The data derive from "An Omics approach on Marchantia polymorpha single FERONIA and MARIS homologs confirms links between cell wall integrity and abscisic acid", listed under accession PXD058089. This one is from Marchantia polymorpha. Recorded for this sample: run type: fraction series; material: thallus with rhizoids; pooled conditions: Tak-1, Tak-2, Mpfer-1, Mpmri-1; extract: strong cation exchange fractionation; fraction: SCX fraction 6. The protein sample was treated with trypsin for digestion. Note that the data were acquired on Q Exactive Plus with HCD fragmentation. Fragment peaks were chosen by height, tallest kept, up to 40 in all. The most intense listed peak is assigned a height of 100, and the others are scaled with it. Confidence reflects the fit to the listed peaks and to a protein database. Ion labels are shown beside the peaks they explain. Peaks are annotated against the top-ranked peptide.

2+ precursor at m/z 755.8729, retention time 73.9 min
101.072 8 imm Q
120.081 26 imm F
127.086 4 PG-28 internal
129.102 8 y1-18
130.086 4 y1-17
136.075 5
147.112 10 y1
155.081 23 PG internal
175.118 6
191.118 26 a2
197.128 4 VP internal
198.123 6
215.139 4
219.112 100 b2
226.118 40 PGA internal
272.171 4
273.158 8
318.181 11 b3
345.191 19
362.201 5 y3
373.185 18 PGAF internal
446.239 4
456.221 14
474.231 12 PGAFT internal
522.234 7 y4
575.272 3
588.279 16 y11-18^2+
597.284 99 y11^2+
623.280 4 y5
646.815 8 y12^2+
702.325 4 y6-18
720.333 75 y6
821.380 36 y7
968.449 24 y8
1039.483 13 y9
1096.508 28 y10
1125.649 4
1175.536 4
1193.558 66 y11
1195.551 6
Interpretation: FAVPGAFTPTC(+57.02)SQK
Confidence in the match: secure, 99%
Mods: carbamidomethylation on C11
Elemental formula: C68H103N17O20S
Theoretical neutral mass: 1509.7286 Da
Intensity explained: 88%
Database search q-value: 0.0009
Source protein: peptidylprolyl isomerase (AXG93_1406s1220, A0A176W0D8)
Taxon: Marchantia polymorpha
Neutral mass: 1509.731 Da
Specificity: one end was not made by the enzyme
Order not shown by the fragments: F1-A2, S12-Q13